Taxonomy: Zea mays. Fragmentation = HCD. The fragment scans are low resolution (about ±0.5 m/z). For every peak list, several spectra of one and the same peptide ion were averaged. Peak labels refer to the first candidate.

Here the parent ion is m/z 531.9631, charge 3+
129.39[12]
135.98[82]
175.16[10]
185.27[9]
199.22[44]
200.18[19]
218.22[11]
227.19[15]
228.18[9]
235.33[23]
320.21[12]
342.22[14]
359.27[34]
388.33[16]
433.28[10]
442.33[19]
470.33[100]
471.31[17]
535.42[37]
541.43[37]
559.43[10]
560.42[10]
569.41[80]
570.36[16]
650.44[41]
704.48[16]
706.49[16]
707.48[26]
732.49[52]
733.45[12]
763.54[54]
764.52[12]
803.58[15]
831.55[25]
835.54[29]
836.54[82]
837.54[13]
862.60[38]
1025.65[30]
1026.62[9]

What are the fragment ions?
218.22: y2 +AK; 388.33: y4 +GL; 535.42: y5 +F; 650.44: y6 +D; 763.54: y7 +I; 862.60: y8 +V; 1025.65: y9 +Y; 342.22: b3 +RAN; 470.33: b4 +Q; 569.41: b5 +V; 732.49: b6 +Y; 831.55: b7 +V; 442.33: a4; 541.43: a5; 704.48: a6; 135.98: imm(Y); 471.31: b4 13C; 570.36: b5 13C; 733.45: b6 13C; 764.52: y7 13C; 1026.62: y9 13C

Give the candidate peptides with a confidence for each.
RANQVYVIDFGLAK [0.99]

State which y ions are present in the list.
y2, y4, y5, y6, y7, y8 and y9.

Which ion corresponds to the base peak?
The peak at m/z 470.33 comes from b4, that is, the first 4 residues (RANQ), charge 1+.

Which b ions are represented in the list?
b3, b4, b5, b6 and b7.

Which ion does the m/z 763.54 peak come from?
m/z: 763.54 | Ion: y7 | Description: the last 7 residues (IDFGLAK), charge 1+